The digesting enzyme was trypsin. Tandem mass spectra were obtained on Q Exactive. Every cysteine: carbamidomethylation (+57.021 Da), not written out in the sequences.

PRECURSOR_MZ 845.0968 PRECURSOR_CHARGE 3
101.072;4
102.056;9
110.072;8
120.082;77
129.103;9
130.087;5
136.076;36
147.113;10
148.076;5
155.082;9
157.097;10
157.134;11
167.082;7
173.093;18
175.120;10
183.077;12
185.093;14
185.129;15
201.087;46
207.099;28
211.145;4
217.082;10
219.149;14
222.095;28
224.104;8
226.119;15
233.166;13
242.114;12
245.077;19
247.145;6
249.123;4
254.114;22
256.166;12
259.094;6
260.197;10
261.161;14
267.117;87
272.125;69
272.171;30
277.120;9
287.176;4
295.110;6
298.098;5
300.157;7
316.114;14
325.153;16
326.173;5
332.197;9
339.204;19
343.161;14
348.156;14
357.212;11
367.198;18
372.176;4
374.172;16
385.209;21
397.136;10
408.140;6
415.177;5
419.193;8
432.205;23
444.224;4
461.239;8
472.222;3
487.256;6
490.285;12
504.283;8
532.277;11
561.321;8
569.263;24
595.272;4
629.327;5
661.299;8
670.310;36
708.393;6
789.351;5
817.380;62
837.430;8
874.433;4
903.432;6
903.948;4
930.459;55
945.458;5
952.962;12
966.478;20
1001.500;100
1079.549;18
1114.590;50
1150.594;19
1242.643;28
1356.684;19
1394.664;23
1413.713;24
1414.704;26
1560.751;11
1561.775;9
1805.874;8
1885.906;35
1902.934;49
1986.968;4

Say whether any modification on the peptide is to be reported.
Modifications to report: none.

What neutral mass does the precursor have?
A neutral mass of 2532.269 Da follows from (m/z − 1.00728) × 3.

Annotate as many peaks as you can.
y1 175.120
y2 272.171
y3 432.205
y4 569.263
y5 670.310
y6 817.380
y7 930.459
y8 1001.500
y9 1114.590
y10 1242.643
y11 1356.684
y12 1413.713
y16 1805.874
y16 2+ 903.432
y17 1902.934
b2 201.087
b3 272.125
b4 385.209
b5 532.277
y3-NH3 415.177
y17-NH3 1885.906
b2-H2O 183.077
b3-H2O 254.114
b4-H2O 367.198
a1 102.056
a2 173.093
a4 357.212
a5 504.283
int. PS-CO 157.097
int. AL-CO 157.134
int. PS-H2O 167.082
int. PS 185.093
int. AL 185.129
int. FV-CO 219.149
int. PSG-H2O 224.104
int. LF-CO 233.166
int. PSG 242.114
int. FV 247.145
int. TF 249.123
int. AAL 256.166
int. LF 261.161
int. HC 298.098
int. ALF 332.197
int. PSGT 343.161
immonium Q 101.072
immonium H 110.072
immonium F 120.082
y12 M+1 1414.704

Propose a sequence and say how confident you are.
EAALFVPSGTFGNQLALFTHCPR, firm

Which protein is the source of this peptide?
L-allo-threonine aldolase (ltaA, A0A0B7GZ73, Treponema phagedenis), residues 71 to 93; it is shared, with other genes numbering 1.

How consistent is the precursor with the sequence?
From the calculated m/z, 845.0934, an error of +4.0 ppm follows.